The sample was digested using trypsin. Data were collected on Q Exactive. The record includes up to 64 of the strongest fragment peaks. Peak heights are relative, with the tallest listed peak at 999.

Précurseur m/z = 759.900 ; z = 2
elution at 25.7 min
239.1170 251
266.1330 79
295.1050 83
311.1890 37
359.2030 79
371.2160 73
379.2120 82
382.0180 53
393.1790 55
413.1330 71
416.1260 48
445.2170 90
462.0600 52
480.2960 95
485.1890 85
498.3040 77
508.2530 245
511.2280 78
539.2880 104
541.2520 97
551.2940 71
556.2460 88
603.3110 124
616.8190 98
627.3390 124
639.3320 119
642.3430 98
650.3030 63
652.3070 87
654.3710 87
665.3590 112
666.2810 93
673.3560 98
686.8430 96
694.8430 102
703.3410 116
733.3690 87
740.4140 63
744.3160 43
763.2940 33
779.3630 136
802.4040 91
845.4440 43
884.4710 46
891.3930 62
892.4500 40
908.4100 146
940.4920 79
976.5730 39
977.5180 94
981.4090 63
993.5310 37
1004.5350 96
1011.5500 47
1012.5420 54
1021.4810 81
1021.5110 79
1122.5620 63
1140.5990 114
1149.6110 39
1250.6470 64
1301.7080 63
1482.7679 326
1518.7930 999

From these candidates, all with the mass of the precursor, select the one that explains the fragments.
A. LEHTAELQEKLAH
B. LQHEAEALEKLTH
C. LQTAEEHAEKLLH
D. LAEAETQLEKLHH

Candidate B, LQHEAEALEKLTH.

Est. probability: 0.99
Identified fragments: y(2)-H2O (239.1170); b(3) (379.2120); y(4)-H2O (480.2960); y(4) (498.3040); b(4) (508.2530); y(5) (627.3390); y(11)(2+) (639.3320); b(12)-H2O(2+) (673.3560); y(12)-NH3(2+) (694.8430); b(7) (779.3630); b(8) (892.4500); y(8) (940.4920); y(9)-H2O (993.5310); y(9) (1011.5500); b(9) (1021.4810); y(10)-H2O (1122.5620); y(10) (1140.5990); b(10) (1149.6110); prec (1518.7930)